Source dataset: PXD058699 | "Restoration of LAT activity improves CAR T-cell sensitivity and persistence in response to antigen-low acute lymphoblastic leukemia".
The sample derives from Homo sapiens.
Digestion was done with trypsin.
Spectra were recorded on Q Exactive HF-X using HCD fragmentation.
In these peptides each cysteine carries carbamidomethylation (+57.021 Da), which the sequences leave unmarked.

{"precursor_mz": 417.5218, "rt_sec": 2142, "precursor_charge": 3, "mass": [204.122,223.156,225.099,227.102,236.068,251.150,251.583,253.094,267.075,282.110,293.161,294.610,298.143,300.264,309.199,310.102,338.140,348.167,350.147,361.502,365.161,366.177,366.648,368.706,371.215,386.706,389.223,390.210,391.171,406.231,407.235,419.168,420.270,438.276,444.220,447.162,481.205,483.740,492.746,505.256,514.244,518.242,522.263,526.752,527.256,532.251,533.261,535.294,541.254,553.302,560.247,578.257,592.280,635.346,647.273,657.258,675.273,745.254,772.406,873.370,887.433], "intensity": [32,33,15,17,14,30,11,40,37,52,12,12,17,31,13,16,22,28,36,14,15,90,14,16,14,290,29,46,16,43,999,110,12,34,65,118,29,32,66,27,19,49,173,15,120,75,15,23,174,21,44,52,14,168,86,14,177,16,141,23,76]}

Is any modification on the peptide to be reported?
Yes. Modification entry: phosphorylation on S2 and a heavy SILAC label on R10.

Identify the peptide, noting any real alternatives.
VS(ph)PDHLDPER(+6) - 99%

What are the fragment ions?
204.122 -> y3^2+ | 223.156 -> int(HL-28) | 225.099 -> int(DH-28) | 227.102 -> int(PE) | 251.150 -> int(HL) | 253.094 -> int(DH) | 267.075 -> b2 | 350.147 -> int(PDH) | 366.177 -> int(DHL) | 386.706 -> y6^2+ | 389.223 -> y3-18 | 390.210 -> y3-17 | 407.235 -> y3 | 444.220 -> y7^2+ | 481.205 -> int(DHLD) | 483.740 -> y8-18^2+ | 492.746 -> y8^2+ | 522.263 -> y4 | 527.256 -> y9-98^2+ | 578.257 -> int(PDHLD) | 635.346 -> y5 | 772.406 -> y6 | 887.433 -> y7

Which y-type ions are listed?
y3, y4, y5, y6, y7 and y8.

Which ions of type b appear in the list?
b2.